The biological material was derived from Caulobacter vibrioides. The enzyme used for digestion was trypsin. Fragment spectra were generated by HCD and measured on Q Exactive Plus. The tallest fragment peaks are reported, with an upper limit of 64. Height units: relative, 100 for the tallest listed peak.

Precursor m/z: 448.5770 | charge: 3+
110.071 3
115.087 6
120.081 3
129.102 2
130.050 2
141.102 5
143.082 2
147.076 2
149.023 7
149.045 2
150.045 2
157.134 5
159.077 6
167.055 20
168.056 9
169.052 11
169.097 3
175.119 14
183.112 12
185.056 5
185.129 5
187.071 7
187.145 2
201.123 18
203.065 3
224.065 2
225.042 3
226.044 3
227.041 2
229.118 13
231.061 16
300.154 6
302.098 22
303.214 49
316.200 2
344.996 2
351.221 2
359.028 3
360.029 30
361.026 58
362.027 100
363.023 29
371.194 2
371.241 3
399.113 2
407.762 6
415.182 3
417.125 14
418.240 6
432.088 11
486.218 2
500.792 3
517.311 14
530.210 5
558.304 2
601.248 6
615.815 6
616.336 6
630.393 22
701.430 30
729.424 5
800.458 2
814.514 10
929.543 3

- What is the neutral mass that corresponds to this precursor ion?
  Subtract 1.00728 from the m/z and multiply the result by 3: 1342.709 Da.

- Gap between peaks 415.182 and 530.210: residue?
  Gap 115.028: aspartate (D), residue mass 115.027.

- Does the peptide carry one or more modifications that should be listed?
  No, none to report.

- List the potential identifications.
  LDDADLAIVDKR
Match probability: 99%

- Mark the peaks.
  303.214 y2, 701.430 y6, 630.393 y5, 302.098 DDA internal, 201.123 a2, 417.125 DDAD internal, 175.119 y1, 517.311 y4, 229.118 b2, 814.514 y7, 407.762 y7++, 615.815 y11++, 418.240 y3, 300.154 ADL internal, 530.210 b5, 929.543 y8, 500.792 y9++, 415.182 b4, 351.221 y6++, 558.304 y10++, 371.194 ADLA internal

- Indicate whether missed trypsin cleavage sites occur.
  1: after K11.